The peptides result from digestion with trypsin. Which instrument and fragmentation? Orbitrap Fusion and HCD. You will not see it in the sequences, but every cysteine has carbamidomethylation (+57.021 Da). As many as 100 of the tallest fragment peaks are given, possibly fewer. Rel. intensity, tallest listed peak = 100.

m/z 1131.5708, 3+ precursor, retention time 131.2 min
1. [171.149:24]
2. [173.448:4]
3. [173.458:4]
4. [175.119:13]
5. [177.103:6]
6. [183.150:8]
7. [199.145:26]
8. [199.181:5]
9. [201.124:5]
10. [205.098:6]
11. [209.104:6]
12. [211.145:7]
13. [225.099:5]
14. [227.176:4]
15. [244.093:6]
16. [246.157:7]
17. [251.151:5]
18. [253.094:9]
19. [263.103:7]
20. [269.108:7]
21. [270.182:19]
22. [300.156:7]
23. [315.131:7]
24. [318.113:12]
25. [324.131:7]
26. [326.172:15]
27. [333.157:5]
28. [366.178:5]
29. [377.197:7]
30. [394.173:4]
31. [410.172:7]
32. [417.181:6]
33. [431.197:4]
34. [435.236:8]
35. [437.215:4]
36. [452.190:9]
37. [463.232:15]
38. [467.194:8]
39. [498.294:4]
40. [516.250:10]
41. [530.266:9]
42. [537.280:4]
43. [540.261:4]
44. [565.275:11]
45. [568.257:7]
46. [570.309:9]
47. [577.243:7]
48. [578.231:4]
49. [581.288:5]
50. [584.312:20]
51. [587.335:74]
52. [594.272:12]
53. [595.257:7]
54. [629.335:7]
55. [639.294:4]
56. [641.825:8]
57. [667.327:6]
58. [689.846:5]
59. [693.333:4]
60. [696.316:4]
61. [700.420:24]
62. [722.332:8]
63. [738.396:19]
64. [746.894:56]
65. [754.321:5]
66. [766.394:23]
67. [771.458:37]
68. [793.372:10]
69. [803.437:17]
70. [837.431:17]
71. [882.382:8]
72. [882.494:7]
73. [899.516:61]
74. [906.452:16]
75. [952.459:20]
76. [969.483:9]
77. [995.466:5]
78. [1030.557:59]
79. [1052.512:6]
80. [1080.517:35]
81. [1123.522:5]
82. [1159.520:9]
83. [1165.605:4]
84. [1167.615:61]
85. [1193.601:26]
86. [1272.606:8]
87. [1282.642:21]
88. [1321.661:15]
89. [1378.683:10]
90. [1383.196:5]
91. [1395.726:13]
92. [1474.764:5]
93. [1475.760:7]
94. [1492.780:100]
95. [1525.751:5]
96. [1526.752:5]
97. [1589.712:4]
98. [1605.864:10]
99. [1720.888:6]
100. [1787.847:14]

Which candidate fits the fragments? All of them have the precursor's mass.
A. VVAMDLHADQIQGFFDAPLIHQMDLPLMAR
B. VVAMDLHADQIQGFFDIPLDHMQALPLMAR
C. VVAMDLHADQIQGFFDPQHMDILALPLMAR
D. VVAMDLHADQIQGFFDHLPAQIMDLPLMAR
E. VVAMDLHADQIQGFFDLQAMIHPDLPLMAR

B

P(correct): 99%
Explained peaks: a2 at 171.149, y1 at 175.119, internal GF-CO at 177.103, internal IP-CO at 183.150, b2 at 199.145, internal GF at 205.098, internal HA at 209.104, internal IP at 211.145, internal DH-CO at 225.099, internal DQ at 244.093, y2 at 246.157, internal LH at 251.151, internal DH at 253.094, internal FD at 263.103, internal HM at 269.108, b3 at 270.182, internal ADQ at 315.131, internal AMD at 318.113, internal HAD at 324.131, internal DIP at 326.172, internal QGF at 333.157, internal DLH at 366.178, y3 at 377.197, internal FFD at 410.172, internal VAMD at 417.181, internal AMDL at 431.197, internal DLHA at 437.215, internal HADQ at 452.190, internal PLDH at 463.232, internal GFFD at 467.194, b5 at 516.250, y5-NH3 at 570.309, y10²⁺ at 584.312, y5 at 587.335, internal PLDHM at 594.272, b6 at 629.335, y11²⁺ at 641.825, b13²⁺ at 689.846, y6 at 700.420, internal PLDHMQ at 722.332, a7 at 738.396, y13²⁺ at 746.894, b7 at 766.394, y7 at 771.458, y14²⁺ at 803.437, b8 at 837.431, y8-NH3 at 882.494, y8 at 899.516, b9 at 952.459, y9 at 1030.557, b10 at 1080.517, a11 at 1165.605, y10 at 1167.615, b11 at 1193.601, y11 at 1282.642, b12 at 1321.661, b13 at 1378.683, y12 at 1395.726, y13-H2O at 1474.764, y13-NH3 at 1475.760, y13 at 1492.780, b14 at 1525.751, b14+i at 1526.752, y14 at 1605.864, y15 at 1720.888, b16 at 1787.847